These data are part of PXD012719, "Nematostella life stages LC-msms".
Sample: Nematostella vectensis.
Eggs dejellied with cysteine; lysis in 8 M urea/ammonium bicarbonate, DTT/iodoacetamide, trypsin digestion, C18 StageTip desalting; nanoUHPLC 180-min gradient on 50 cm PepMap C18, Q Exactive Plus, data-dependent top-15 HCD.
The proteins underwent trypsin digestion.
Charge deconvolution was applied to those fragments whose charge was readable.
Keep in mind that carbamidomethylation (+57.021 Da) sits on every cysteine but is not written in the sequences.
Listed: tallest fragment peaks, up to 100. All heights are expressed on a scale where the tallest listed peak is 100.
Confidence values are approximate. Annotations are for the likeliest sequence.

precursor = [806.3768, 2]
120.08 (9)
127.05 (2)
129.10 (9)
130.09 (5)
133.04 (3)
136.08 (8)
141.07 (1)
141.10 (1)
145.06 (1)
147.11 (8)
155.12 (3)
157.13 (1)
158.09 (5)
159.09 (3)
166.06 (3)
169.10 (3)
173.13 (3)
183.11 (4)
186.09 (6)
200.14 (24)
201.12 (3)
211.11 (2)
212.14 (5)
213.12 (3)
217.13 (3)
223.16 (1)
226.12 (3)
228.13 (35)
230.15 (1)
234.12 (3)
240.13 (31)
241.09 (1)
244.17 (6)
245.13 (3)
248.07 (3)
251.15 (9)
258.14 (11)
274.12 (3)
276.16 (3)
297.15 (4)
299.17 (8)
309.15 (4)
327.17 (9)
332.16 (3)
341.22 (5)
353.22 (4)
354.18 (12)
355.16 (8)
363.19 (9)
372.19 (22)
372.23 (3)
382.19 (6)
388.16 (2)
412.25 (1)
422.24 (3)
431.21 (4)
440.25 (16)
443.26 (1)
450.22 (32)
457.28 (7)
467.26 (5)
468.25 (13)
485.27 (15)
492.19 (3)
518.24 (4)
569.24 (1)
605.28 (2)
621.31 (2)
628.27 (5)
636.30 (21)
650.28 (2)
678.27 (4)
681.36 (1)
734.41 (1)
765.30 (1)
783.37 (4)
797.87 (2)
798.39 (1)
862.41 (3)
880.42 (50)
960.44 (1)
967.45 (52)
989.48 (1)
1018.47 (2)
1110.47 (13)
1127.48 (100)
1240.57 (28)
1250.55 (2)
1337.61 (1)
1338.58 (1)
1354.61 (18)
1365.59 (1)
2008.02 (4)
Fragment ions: immonium F (120.08) | b2-H2O (127.05) | y1-H2O (129.10) | y1-NH3 (130.09) | immonium C(cam) (133.04) | b2 (145.06) | y1 (147.11) | immonium W (159.09) | int(SI-CO) (173.13) | int(SI-H2O) (183.11) | int(IN-CO) (200.14) | int(SI) (201.12) | int(PF-CO) (217.13) | int(IN) (228.13) | a3 (230.15) | b3-H2O (240.13) | int(PF) (245.13) | int(CS) (248.07) | b3 (258.14) | int(IC) (274.12) | y2 (276.16) | int(SPF) (332.16) | int(INI) (341.22) | b4-H2O (354.18) | b4-NH3 (355.16) | y3 (363.19) | b4 (372.19) | int(NIC) (388.16) | int(PFW) (431.21) | y4 (450.22) | a5 (457.28) | b5-H2O (467.26) | b5-NH3 (468.25) | b5 (485.27) | int(CSPF) (492.19) | int(SPFW) (518.24) | int(PFWSS) (605.28) | b6-NH3 (628.27) | y5 (636.30) | y6 (783.37) | p-NH3²⁺ (797.87) | y7-H2O (862.41) | y7 (880.42) | y8 (967.45) | y9 (1127.48) | y10 (1240.57) | y11 (1354.61)
Assignment: GSINICSPFWSSEK
ID confidence: high, 99%
Modified residues: only the fixed ones
Elemental formula: C71H106N18O23S
Monoisotopic mass: 1610.7399 Da
Precursor mass error: -0.5 ppm
Cleavages seen: 12 of 13
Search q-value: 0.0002
Organism: Nematostella vectensis